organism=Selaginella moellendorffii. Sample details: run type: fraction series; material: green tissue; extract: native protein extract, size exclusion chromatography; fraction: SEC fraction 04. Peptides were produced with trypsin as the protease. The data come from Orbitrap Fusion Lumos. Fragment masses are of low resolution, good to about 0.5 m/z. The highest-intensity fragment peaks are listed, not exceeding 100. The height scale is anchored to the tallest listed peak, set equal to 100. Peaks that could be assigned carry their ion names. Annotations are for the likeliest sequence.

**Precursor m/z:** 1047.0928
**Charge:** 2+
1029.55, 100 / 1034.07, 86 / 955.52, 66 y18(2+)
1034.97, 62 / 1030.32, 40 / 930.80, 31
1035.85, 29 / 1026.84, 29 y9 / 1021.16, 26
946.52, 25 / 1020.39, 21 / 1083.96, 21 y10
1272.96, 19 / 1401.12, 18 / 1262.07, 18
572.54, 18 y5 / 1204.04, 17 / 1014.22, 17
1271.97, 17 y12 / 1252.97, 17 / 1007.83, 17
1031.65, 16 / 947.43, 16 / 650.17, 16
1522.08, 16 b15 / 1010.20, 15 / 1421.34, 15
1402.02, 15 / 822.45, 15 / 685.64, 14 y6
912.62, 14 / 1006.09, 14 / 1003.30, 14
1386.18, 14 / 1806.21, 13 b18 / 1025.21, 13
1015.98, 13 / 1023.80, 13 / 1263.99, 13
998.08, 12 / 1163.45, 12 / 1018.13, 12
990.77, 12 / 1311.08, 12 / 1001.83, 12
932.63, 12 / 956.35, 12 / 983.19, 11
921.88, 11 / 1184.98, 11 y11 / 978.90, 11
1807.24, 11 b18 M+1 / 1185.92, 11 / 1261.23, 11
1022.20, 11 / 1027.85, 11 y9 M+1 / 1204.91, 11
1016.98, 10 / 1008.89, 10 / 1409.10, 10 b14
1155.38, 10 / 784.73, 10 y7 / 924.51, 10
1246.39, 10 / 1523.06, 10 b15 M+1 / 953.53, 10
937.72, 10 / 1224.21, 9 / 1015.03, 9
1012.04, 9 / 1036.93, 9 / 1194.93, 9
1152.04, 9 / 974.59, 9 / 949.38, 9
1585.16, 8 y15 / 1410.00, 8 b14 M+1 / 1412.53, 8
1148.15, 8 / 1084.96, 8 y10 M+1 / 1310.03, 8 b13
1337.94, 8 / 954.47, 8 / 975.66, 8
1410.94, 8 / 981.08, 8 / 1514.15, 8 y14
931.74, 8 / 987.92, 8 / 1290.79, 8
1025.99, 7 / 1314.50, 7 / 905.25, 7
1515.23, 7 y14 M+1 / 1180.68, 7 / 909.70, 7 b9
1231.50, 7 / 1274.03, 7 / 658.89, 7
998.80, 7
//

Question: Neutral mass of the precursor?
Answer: 2092.171 Da. Working: subtract the proton mass 1.00728 from the m/z, then multiply by 2.

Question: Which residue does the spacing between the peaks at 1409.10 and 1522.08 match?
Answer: Here the gap is 112.98, a match for leucine or isoleucine (L/I) with its residue mass of 113.08.

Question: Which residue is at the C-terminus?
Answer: The residue is arginine (R).

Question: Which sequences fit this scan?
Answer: AIPVQAIESTGNQVLGQVLR (prob. 0.99)

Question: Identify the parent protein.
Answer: Uncharacterized protein (SELMODRAFT_178693, D8SCV2), residues 206 to 225; it is shared, with other genes numbering 1.

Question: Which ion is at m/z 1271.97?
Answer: m/z 1271.97: y12, the last 12 residues (STGNQVLGQVLR), charge 1+.

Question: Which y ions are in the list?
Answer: y5, y6, y7, y9, y10, y11, y12, y14, y15 and y18.

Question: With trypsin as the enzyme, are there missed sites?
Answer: Missed sites: 0.